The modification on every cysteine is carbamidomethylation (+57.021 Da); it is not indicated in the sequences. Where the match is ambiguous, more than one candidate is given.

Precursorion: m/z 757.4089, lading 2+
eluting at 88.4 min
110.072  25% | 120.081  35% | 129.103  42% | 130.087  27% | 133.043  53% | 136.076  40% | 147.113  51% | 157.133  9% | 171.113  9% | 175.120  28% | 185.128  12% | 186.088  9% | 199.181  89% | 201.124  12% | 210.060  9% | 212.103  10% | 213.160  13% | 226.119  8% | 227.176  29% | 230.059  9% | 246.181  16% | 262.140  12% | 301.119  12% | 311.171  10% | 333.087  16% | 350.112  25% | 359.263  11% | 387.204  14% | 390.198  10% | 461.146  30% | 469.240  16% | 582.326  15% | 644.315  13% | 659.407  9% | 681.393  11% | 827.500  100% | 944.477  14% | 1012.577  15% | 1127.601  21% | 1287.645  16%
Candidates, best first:
- LICN(+0.98)GQPASNVLVK (99%)
Mods: deamidation on N4
Calculated mass: 1512.7970 Da
Precursor error: +4.1 ppm
Bond coverage: 8 of 13
Source protein: Transthyretin-like family protein (ttr-26, Q9XXR5)
Taxon: Caenorhabditis elegans
Observed mass: 1512.803 Da
Order not fixed by the main ion series: G5-Q6, P7-A8, S9-V11
Ion assignments:
110.072  25% [?] | 120.081  35% [?] | 129.103  42% [y(1)-H2O] | 130.087  27% [y(1)-NH3] | 133.043  53% [immonium C(cam)] | 136.076  40% [?] | 147.113  51% [y(1)] | 157.133  9% [?] | 171.113  9% [?] | 175.120  28% [?] | 185.128  12% [?] | 186.088  9% [int(GQ)] | 199.181  89% [a(2)] | 201.124  12% [?] | 210.060  9% [?] | 212.103  10% [?] | 213.160  13% [int(VL)] | 226.119  8% [int(QP)] | 227.176  29% [b(2)] | 230.059  9% [?] | 246.181  16% [y(2)] | 262.140  12% [?] | 301.119  12% [?] | 311.171  10% [?] | 333.087  16% [int(CN(+0.98)G)] | 350.112  25% [?] | 359.263  11% [y(3)] | 387.204  14% [b(3)] | 390.198  10% [?] | 461.146  30% [int(CN(+0.98)GQ)] | 469.240  16% [int(PASNV)] | 582.326  15% [int(PASNVL)] | 644.315  13% [y(12) 2+] | 659.407  9% [y(6)] | 681.393  11% [?] | 827.500  100% [y(8)] | 944.477  14% [?] | 1012.577  15% [y(10)] | 1127.601  21% [y(11)] | 1287.645  16% [y(12)]

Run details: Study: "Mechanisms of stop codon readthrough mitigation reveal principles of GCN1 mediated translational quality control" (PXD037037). Organisms in this study: Caenorhabditis elegans and Homo sapiens. Digestion was done with trypsin. Precursors were fragmented using HCD; instrument: Q Exactive HF.